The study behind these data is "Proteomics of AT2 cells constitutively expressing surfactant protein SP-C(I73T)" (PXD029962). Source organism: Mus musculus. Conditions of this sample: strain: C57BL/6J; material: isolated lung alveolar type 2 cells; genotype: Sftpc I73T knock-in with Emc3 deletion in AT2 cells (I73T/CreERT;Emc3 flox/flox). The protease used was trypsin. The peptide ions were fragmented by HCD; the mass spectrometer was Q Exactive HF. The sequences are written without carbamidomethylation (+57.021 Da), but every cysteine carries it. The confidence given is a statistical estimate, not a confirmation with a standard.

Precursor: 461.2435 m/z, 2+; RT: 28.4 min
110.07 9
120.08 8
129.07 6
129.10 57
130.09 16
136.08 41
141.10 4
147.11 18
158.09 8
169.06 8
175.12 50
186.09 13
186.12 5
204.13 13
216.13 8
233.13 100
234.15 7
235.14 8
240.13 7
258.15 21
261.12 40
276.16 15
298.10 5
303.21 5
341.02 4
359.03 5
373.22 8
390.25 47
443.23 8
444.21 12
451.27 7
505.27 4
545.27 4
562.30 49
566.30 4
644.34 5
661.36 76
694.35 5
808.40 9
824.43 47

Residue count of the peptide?
The peptide is 8 residues long.

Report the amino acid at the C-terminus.
It is arginine (R).

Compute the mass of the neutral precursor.
Multiplying (m/z − 1.00728) by 2 gives a neutral mass of 920.472 Da.

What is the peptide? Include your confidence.
PYVGDSKR
Estimated probability: 0.99
Other possibilities: none

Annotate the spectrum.
175.12 y1, 303.21 y2, 390.25 y3, 505.27 y4, 562.30 y5, 661.36 y6, 824.43 y7, 261.12 b2, 158.09 y1-17, 373.22 y3-17, 545.27 y5-17, 644.34 y6-17, 233.13 a2, 216.13 int(SK), 136.08 Imm-Y

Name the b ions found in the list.
b2.